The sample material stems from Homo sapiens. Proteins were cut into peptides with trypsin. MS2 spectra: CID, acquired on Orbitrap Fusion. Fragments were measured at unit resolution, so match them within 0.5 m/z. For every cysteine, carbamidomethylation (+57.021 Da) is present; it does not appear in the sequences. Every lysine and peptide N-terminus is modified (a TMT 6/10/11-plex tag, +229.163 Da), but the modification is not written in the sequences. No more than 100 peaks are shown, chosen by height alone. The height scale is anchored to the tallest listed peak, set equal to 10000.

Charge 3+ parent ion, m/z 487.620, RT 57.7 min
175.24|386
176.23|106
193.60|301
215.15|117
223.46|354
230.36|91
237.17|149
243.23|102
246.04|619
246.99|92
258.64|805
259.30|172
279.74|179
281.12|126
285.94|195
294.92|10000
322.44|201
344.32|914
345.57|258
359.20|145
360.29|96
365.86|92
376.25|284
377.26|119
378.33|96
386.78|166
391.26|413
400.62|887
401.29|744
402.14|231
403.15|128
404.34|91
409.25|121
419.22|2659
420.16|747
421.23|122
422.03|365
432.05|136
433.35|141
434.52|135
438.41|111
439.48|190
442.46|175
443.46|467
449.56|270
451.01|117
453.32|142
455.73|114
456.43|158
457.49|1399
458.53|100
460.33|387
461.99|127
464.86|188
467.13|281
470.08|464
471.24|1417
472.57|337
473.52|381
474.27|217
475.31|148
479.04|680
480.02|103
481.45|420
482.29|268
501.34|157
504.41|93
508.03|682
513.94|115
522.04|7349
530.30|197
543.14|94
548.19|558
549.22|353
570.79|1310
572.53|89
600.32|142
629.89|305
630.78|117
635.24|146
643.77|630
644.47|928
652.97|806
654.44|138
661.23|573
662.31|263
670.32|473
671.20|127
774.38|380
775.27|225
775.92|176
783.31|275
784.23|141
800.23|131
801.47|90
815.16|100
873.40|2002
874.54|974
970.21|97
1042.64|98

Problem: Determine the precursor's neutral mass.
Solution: 1459.838 Da, the result of (m/z minus 1.00728) times 3.

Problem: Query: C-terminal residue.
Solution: R, arginine.

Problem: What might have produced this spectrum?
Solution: RSDVLLEPFR (firm, 99%)

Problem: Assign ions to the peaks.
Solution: b1^2+ at 193.60, b3^2+ at 294.92, b4^2+ at 344.32, b5^2+ at 400.62, y3 at 419.22, y3 iso1 at 420.16, b6^2+ at 457.49, b7^2+ at 522.04, y4 at 548.19, b8^2+ at 570.79, b9^2+ at 643.77, y5 at 661.23, y5 iso1 at 662.31, b4-NH3 at 670.32, b4-NH3 iso1 at 671.20, y6 at 774.38, y6 iso1 at 775.27, y7 at 873.40, y7 iso1 at 874.54

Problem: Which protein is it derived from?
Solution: Alpha-methylacyl-CoA racemase (AMACR, Q9UHK6), residues 72 to 81.

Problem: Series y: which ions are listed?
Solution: y3, y4, y5, y6 and y7.

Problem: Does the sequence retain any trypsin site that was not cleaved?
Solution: Uncut after R1; total 1.